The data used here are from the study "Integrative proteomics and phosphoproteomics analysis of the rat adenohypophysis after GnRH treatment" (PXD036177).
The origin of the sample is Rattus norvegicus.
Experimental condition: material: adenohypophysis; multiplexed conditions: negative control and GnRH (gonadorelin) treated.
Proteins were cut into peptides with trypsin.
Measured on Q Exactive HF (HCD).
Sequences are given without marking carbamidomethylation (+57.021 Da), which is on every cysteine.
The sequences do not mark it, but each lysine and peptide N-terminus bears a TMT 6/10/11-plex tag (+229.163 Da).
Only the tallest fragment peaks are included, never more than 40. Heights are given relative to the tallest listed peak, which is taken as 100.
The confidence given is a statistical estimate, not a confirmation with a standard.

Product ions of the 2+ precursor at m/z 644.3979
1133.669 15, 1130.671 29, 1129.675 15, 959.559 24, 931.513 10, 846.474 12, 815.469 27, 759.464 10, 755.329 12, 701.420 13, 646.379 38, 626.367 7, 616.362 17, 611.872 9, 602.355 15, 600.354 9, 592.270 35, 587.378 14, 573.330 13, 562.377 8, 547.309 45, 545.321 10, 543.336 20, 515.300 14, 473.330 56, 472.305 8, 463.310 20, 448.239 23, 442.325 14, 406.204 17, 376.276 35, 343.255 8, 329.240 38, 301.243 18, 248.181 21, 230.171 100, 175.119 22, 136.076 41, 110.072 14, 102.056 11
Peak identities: 376.276 [y1]; 473.330 [y2]; 587.378 [y3]; 846.474 [y5]; 959.559 [y6]; 329.240 [b1]; 442.325 [b2]; 602.355 [b3]; 701.420 [b4]; 815.469 [b5]; 301.243 [a1]; 230.171 [intact tag]
Hits:
#1 VLCVNPK (99%)
Mods: only the fixed ones
Molecular formula: C52[13C]8H104N12[15N]2O14S
Precursor mass error: +2.0 ppm
Share of listed intensity explained: 42%
Bonds covered: 6 of 6
Source protein: Protein RRP5 homolog (Pdcd11, D3ZNI3)
Taxon: Rattus norvegicus
Neutral mass: 1286.781 Da